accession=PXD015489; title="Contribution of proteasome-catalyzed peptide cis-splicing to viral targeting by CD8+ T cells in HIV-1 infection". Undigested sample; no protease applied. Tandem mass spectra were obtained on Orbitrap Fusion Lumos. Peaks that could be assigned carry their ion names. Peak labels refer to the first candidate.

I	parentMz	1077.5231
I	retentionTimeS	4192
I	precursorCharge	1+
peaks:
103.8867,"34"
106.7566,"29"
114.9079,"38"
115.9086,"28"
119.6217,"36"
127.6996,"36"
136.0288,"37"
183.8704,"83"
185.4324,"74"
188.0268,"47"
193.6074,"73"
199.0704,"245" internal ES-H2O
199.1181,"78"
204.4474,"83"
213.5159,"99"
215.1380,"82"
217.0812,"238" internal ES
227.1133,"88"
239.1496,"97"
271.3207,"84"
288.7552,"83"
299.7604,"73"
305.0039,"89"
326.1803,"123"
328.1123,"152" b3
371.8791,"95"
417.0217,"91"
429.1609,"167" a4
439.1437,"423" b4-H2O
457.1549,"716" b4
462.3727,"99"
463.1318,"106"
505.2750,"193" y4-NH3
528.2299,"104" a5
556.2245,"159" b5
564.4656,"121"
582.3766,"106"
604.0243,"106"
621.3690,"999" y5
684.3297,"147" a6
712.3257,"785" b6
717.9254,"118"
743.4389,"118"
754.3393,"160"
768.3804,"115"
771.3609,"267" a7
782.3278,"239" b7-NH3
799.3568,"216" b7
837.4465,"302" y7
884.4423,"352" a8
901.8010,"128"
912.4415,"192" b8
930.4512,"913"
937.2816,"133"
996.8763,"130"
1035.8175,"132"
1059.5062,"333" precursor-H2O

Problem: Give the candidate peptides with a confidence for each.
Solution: (pyro)-QESEVRSLF, probability 99%

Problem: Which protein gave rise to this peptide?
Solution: Dehydrogenase/reductase SDR family member 1 (DHRS1, Q96LJ7), residues 67 to 75.